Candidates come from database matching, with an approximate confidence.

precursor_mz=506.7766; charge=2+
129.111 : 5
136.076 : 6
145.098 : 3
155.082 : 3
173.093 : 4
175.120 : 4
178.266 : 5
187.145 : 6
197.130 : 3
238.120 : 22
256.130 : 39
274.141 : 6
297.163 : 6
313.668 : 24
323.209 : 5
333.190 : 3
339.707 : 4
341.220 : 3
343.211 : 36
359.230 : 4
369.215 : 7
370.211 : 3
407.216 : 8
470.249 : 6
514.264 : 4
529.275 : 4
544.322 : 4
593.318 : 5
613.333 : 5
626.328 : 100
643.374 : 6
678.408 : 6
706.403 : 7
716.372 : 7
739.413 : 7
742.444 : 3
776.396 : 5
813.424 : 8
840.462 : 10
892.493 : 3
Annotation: 175.120 -> y1 +R; 343.211 -> y3 +PA; 529.275 -> y5 +AD; 626.328 -> y6 +P; 313.668 -> y6²⁺; 739.413 -> y7 +L; 370.211 -> y7²⁺; 840.462 -> y8 +T; 173.093 -> b2 +AT; 274.141 -> b3 +T; 155.082 -> b2-H2O; 256.130 -> b3-H2O; 369.215 -> b4-H2O; 145.098 -> a2
Likeliest peptide: ATTLPADPAR
Reliability: almost certain, 99%
Competing matches: -
Precursor error: +3.7 ppm
Intensity explained: 63%
Bonds covered: 6 of 9
Protein's organism: Rhizobium etli
Precursor neutral mass: 1011.539 Da
Residues whose order the peaks leave open: A1-T2, A6-D7, P8-A9
Apparently also in the isolation window: IREHGLPGDAANLR/3 at m/z 506.94, with 544.322 -> y5; 593.318 -> b5; 706.403 -> b6; 716.372 -> y7; 813.424 -> y8

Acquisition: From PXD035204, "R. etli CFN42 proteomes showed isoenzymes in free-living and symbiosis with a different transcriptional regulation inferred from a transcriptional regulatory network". The sample was obtained from Rhizobium etli CFN 42. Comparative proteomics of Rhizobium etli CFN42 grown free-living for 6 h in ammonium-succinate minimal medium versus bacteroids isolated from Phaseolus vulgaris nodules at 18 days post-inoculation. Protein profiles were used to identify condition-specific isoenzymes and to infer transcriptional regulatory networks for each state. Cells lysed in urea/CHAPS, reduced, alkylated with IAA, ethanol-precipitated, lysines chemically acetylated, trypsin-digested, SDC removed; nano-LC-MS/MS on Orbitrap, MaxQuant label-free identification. Conditions of this sample: strain: CFN42; material: bacteroids from root nodules; setting: symbiosis with Phaseolus vulgaris; time: 18 days post-inoculation. enzyme=trypsin. Acquisition details: instrument LTQ, fragmentation HCD.